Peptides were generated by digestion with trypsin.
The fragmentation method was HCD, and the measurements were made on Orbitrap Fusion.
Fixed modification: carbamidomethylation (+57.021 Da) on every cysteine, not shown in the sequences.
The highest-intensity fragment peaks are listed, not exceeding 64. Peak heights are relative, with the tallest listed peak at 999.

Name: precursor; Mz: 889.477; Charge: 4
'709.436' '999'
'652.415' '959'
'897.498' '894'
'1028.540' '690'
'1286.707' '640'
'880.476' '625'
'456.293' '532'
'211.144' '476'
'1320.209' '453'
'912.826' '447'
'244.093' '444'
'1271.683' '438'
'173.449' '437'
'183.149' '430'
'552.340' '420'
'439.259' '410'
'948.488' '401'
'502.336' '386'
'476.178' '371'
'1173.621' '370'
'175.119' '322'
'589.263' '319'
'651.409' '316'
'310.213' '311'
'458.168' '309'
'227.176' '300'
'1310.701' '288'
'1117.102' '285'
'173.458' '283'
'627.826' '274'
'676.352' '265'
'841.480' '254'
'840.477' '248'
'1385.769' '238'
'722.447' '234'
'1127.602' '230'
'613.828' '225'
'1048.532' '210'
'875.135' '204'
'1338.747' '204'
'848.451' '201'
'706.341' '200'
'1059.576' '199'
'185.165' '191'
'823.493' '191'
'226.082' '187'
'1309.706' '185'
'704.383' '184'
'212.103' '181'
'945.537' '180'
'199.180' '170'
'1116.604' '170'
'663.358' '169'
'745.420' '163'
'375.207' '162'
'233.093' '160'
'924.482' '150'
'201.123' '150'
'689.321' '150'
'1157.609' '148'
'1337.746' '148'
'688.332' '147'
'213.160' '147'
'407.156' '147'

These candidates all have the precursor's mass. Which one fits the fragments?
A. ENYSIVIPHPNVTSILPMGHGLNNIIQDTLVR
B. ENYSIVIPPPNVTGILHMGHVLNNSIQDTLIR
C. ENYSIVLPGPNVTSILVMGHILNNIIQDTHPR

B, sequence ENYSIVIPPPNVTGILHMGHVLNNSIQDTLIR. Compare the matched b and y ions: 8 for A, 18 for B and 8 for C.

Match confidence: very strong
Peaks accounted for: {"175.119": "y1", "226.082": "b2-18", "244.093": "b2", "310.213": "VIP internal", "407.156": "b3", "476.178": "b4-18", "502.336": "y4", "589.263": "b5-18", "688.332": "b6-18", "689.321": "b6-17", "706.341": "b6", "745.420": "y6", "841.480": "y7-17", "880.476": "y24^3", "912.826": "y25^3", "924.482": "y16^2", "945.537": "y8", "1059.576": "y9", "1116.604": "y20^2", "1117.102": "y20^2+i", "1127.602": "b31^3", "1173.621": "y10", "1271.683": "y23^2", "1286.707": "y11", "1320.209": "y24^2", "1385.769": "y12"}